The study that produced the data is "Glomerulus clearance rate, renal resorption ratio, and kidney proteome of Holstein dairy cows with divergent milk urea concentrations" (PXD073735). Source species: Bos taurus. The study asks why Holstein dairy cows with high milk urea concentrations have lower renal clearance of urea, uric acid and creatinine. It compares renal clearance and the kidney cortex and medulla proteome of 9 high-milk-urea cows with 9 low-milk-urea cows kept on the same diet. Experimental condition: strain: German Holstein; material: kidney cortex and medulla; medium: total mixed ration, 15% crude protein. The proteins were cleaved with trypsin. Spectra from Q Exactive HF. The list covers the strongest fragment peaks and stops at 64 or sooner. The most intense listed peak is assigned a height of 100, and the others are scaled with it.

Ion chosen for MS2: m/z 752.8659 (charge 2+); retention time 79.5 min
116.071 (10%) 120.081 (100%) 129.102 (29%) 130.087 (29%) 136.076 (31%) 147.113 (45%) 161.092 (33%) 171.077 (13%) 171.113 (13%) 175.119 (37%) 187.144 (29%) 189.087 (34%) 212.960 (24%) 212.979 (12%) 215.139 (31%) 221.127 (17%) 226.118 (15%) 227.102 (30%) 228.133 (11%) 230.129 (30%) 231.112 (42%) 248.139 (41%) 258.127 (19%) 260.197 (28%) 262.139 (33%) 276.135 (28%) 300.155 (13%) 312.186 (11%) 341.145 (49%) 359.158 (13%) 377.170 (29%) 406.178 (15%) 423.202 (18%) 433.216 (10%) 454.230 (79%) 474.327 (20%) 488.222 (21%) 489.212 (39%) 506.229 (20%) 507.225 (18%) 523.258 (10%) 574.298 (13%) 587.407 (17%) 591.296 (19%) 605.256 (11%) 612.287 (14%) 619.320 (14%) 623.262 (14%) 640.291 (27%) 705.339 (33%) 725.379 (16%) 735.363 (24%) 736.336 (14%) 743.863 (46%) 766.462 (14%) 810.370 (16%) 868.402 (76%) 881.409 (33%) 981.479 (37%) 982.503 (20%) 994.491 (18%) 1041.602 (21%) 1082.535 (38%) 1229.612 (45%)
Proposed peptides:
1. QFFTLYNTLDDK | very high
Mass error: -4.9 ppm
Explained intensity: 48%
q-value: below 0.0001
Protein match: Coiled-coil domain-containing protein 93 (CCDC93, A0AAA9RRF6)
Residues: 577-588
Taxon: Bos taurus
Observed mass: 1503.717 Da
Peaks accounted for:
y(1): 147.113
y(2): 262.139
y(3): 377.170
y(5): 591.296
y(6): 705.339
y(7): 868.402
y(8): 981.479
y(9): 1082.535
y(10): 1229.612
b(2): 276.135
b(3): 423.202
y(1)-18: 129.102
y(1)-17: 130.087
y(3)-18: 359.158
b(2)-18: 258.127
b(3)-17: 406.178
b(4)-17: 507.225
b(5)-18: 619.320
a(2): 248.139
parent-18^2+: 743.863
int TL-28: 187.144
int TL: 215.139
Imm-F: 120.081
Imm-Y: 136.076